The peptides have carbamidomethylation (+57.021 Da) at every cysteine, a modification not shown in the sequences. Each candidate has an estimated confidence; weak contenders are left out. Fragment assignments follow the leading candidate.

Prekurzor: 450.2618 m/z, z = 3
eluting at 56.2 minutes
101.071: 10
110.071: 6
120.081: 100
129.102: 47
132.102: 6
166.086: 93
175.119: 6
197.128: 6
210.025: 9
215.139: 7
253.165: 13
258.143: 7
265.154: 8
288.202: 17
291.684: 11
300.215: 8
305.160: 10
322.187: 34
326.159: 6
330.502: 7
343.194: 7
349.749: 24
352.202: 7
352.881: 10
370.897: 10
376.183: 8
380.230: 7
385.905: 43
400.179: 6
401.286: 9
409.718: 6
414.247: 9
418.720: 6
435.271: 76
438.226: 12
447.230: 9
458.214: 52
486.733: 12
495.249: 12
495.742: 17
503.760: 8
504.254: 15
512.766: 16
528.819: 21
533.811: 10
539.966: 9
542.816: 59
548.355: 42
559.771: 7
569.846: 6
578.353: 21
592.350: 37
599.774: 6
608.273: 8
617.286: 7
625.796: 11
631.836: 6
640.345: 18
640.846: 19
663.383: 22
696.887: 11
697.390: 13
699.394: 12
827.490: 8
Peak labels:
y1	166.09
y2	265.15
b3	458.21
b5	699.39
b6	827.49
b6^2	414.25
b9^2	542.82
b10^2	592.35
b2-17	326.16
b9-18^2	533.81
internal-TGV	258.14
immonium F	120.08
First choice: WRDIKKTGVVF
Conf.: 99%
Elemental formula: C64H101N17O15
Monoisotopic mass: 1347.7663 Da
Cleavages seen: 5 of 10
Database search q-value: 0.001
Protein: Reticulon-4 (RTN4, Q9NQC3)
Position in protein: 1011-1021
Protein's organism: Homo sapiens

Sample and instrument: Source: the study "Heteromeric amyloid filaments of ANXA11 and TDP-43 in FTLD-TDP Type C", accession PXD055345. Origin (species): Homo sapiens. The sample: material: prefrontal cortex, sarkosyl-insoluble filament extract; clinical group: FTLD-TDP type C; extract: sarkosyl-insoluble, chymotrypsin digest; fraction: 3. Digestion: chymotrypsin. The fragmentation method was HCD, and the measurements were made on Q Exactive Plus.